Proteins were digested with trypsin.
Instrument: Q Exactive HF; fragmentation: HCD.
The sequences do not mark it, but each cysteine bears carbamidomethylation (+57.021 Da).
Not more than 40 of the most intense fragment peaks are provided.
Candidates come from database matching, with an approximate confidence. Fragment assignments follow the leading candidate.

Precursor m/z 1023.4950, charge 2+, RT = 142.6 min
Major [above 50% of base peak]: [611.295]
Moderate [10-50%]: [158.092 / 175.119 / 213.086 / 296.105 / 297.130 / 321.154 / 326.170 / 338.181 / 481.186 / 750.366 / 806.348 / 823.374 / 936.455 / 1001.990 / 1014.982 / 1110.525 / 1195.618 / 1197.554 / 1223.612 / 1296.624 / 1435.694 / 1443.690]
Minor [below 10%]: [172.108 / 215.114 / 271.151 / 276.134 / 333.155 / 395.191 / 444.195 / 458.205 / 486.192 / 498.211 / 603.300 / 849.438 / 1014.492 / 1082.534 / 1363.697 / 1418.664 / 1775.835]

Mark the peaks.
y4 = 611.295, b14 = 1435.694, y10 = 1197.554, y1 = 175.119, y6 = 823.374, a12 = 1195.618, precursor-NH3++ = 1014.982, y11 = 1296.624, b11 = 1110.525, internal PD = 213.086, y12 = 1443.690, y3-NH3 = 481.186, b12 = 1223.612, y2-NH3 = 321.154, y6-NH3 = 806.348, internal LPD = 326.170, y2 = 338.181, y1-NH3 = 158.092, b7 = 750.366, y3 = 498.211, b14-NH3 = 1418.664, y15 = 1775.835, internal GFQ = 333.155, b6 = 603.300, b3 = 271.151, internal FQ = 276.134, b8 = 849.438, precursor-H2O++ = 1014.492, a11 = 1082.534

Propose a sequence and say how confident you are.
{"GRGGFQFVSSSLPDICYR": "99%"}